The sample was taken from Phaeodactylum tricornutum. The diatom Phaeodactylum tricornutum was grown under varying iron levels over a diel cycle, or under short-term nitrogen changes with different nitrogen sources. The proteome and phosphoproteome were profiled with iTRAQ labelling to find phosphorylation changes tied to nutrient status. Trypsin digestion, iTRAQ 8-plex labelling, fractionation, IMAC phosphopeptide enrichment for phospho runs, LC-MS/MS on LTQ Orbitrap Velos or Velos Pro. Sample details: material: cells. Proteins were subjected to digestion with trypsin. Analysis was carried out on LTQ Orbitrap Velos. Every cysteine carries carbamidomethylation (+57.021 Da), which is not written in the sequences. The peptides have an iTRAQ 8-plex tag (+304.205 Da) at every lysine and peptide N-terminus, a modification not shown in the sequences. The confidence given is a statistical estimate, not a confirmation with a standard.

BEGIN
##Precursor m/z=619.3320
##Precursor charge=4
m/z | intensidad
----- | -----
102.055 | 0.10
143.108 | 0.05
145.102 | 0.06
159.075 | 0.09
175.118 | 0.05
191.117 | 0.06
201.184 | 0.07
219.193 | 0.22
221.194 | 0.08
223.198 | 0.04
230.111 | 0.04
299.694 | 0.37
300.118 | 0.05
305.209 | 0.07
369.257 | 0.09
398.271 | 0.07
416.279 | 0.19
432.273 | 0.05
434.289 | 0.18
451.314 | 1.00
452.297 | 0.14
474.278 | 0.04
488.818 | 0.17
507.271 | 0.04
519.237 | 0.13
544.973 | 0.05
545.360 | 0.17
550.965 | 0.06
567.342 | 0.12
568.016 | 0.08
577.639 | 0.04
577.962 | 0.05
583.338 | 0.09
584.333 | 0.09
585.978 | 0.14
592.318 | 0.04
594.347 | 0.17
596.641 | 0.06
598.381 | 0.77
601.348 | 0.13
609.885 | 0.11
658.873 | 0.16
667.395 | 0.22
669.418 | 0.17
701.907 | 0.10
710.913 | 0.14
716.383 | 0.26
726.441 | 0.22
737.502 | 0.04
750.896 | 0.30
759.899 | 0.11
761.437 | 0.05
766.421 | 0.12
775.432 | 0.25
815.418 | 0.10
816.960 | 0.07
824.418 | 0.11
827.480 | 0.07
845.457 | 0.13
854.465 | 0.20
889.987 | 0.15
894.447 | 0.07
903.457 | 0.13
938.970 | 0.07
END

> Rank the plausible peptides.
1) KGS[Phospho]LLEDSETGAFK [0.99]

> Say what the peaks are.
102.055,Imm-E
159.075,int TG
230.111,int TGA
299.694,y2^2
305.209,intact tag
369.257,b1^2
432.273,b3-H3PO4^2
434.289,y1-NH3
451.314,y1
488.818,b4-H3PO4^2
545.360,b5-H3PO4^2
594.347,b5^2
598.381,y2
609.885,b6-H3PO4^2
658.873,b6^2
667.395,b7-H3PO4^2
669.418,y3
710.913,b8-H3PO4^2
716.383,b7^2
726.441,y4
737.502,b1
750.896,b8-H2O^2
759.899,b8^2
775.432,b9-H3PO4^2
815.418,b9-H2O^2
824.418,b9^2
827.480,y5
854.465,b11-H3PO4^2
889.987,b12-H3PO4^2
894.447,b11-H2O^2
903.457,b11^2
938.970,b12^2

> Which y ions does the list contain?
y1, y2, y3, y4 and y5.

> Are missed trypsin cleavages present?
The chain stayed uncut after K1, which makes 1.

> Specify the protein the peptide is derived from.
Roc domain-containing protein (PTTT1_LOCUS19869, A0A8J9S452), residues 108 to 121.